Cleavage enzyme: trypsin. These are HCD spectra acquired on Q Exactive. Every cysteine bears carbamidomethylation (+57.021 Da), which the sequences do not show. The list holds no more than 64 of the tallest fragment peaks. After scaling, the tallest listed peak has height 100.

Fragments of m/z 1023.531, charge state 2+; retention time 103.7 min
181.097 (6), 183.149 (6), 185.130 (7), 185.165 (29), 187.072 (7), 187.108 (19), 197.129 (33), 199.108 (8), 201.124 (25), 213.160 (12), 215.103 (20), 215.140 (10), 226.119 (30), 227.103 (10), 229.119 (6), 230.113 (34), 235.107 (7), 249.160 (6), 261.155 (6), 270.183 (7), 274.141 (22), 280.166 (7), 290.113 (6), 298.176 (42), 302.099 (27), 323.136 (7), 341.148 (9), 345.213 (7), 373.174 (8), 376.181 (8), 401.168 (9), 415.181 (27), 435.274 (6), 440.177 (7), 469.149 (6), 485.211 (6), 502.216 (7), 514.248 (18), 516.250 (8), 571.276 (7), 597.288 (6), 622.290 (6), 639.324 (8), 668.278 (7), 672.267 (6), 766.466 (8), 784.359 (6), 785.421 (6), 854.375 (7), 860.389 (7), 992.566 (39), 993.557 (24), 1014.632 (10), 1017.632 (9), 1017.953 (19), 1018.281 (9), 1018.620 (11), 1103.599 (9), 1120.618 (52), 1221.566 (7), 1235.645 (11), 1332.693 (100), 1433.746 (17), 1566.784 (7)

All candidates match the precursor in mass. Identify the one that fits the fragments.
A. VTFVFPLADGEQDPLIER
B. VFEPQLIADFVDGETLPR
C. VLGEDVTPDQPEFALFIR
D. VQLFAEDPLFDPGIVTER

Best fit: C

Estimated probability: 0.99
Peak annotations: 185.165 [a2], 213.160 [b2], 270.183 [b3], 280.166 [int(VTP-H2O)], 298.176 [int(VTP)], 302.099 [int(GED)], 341.148 [int(PDQ)], 401.168 [int(GEDV)], 415.181 [int(LGED)], 435.274 [y3], 514.248 [b5], 766.466 [y6], 992.566 [y8], 1103.599 [y9-NH3], 1120.618 [y9], 1235.645 [y10], 1332.693 [y11], 1433.746 [y12]